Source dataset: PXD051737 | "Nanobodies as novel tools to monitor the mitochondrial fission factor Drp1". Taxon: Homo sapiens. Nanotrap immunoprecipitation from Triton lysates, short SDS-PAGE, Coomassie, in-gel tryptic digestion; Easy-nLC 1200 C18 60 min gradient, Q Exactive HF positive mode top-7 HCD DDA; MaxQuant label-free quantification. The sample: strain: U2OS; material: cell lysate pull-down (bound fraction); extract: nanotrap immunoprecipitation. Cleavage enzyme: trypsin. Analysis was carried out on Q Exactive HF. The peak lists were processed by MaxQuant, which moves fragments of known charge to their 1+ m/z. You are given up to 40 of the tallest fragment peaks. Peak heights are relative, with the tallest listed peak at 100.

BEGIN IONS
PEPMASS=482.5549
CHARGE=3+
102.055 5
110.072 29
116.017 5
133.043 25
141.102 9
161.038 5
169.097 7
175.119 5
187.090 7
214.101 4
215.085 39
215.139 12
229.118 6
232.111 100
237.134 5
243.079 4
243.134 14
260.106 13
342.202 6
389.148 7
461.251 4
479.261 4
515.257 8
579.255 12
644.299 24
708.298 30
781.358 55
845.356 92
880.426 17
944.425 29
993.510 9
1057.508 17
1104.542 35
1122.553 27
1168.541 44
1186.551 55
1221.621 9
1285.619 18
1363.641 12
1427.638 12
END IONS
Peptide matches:
1) C(+57.02)VELVHEEM(+15.99)QR 99%
Precursor mass error: -0.7 ppm
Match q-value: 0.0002
Protein: Dynamin-1-like protein (DNM1L, O00429)
Species: Homo sapiens
Assignments:
y1 175.12
y4 579.26
y5 708.30
y6 845.36
y7 944.43
y8 1057.51
y9 1186.55
y10 1285.62
b2 260.11
b3 389.15
y4-CH4SO 515.26
y5-CH4SO 644.30
y6-CH4SO 781.36
y7-CH4SO 880.43
y8-CH4SO 993.51
y9-CH4SO 1122.55
y9-H2O 1168.54
y10-CH4SO 1221.62
a1 133.04
a2 232.11
internal EL-CO 215.14
internal VE 229.12
internal VH 237.13
internal EL 243.13
internal VEL 342.20
internal ELVH 479.26
imm E 102.06
imm H 110.07